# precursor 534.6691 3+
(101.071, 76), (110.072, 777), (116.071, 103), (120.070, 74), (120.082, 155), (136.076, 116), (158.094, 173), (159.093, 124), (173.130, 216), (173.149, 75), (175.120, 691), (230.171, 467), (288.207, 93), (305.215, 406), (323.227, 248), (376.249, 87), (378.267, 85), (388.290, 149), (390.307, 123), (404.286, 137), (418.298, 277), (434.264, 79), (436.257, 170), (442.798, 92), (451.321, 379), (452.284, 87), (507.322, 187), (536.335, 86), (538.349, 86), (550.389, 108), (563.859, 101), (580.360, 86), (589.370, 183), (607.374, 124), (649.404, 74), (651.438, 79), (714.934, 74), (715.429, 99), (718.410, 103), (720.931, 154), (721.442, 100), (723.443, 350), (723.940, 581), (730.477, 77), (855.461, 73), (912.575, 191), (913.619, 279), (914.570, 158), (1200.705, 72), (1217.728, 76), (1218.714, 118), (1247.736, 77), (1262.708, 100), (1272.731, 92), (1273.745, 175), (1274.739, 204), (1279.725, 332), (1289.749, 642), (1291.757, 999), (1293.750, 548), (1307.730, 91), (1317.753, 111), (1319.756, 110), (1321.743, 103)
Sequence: (tmtpro)-FK(tmtpro)ELSTLR
Estimated confidence: 0.99
Molecular formula: C61[13C]14H126N14[15N]4O19 | Monoisotopic mass: 1600.9798 Da | Matched intensity: 19% | Source protein: Spectrin alpha chain, non-erythrocytic 1 (Sptan1, P16546) | Organism: Mus musculus | Precursor neutral mass: 1600.985 Da
Fragment ions: y1 175.12, cleaved tag 305.22, b3++ 507.32, y5 589.37, y1-NH3 158.09, F immonium 120.08, b5++ 607.37, y6 718.41, b4++ 563.86, y2 288.21, b2++ 442.80, b1 452.28

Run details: The sample material stems from Mus musculus. Conditions of this sample: material: medial prefrontal cortex. Proteins were proteolysed with trypsin. The mass spectrometer used for acquisition was Orbitrap Fusion Lumos.